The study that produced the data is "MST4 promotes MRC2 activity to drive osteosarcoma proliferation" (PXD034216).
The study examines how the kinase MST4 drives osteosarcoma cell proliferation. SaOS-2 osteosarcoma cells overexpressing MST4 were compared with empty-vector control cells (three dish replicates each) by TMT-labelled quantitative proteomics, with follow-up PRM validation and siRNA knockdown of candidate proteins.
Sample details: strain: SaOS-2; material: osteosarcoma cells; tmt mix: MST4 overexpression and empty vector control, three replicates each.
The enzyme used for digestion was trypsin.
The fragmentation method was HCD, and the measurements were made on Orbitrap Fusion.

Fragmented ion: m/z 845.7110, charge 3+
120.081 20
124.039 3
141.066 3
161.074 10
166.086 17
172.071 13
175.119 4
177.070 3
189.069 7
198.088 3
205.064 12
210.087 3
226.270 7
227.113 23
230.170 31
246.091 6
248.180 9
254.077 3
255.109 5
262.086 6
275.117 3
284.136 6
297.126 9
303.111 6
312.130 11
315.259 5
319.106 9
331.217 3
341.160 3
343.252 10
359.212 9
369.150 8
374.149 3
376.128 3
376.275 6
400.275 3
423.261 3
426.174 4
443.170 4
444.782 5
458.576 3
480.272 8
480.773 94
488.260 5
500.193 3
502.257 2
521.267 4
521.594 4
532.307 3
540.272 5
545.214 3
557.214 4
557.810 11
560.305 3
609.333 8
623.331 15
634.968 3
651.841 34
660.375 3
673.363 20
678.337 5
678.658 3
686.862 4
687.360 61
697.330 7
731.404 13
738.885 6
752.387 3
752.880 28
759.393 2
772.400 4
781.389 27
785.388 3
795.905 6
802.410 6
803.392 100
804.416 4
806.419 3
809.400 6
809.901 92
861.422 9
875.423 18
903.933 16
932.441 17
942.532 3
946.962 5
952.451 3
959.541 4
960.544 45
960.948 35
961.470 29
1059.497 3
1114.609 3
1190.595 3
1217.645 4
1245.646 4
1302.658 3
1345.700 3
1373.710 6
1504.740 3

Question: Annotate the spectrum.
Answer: 120.081 -> F immonium | 161.074 -> internal GM-CO | 166.086 -> y1 | 172.071 -> internal GGG | 177.070 -> internal GM(+15.99)-CO | 189.069 -> internal GM | 205.064 -> internal GM(+15.99) | 230.170 -> tag ion | 246.091 -> internal GMG | 262.086 -> internal GGM(+15.99) | 297.126 -> y2 | 303.111 -> internal GGMG | 319.106 -> internal GGGM(+15.99) | 331.217 -> a1 | 359.212 -> b1 | 423.261 -> b3^2 | 480.773 -> b4^2 | 557.810 -> b6^2 | 623.331 -> b7^2 | 651.841 -> b8^2 | 687.360 -> b9^2 | 752.880 -> b10^2 | 781.389 -> b11^2 | 809.901 -> b12^2 | 875.423 -> b13^2 | 903.933 -> b14^2 | 932.441 -> b15^2 | 942.532 -> b4-H2O | 960.544 -> b4 | 960.948 -> b16^2 | 1114.609 -> b6 | 1245.646 -> b7 | 1373.710 -> b9 | 1504.740 -> b10

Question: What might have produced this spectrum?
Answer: (+229.16)-EEK(+229.16)DPGMGAMGGMGGGM(+15.99)GGGMF
P(correct): 0.90
Alternatives: (+229.16)-EEK(+229.16)DPGMGAMGGMGGGMGGGM(+15.99)F (confidence 0.05)

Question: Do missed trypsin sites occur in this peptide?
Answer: 1 found, after K3.

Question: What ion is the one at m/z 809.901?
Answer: m/z 809.901 = b12^2; the first 12 residues (EEKDPGMGAMGG), charge 2+.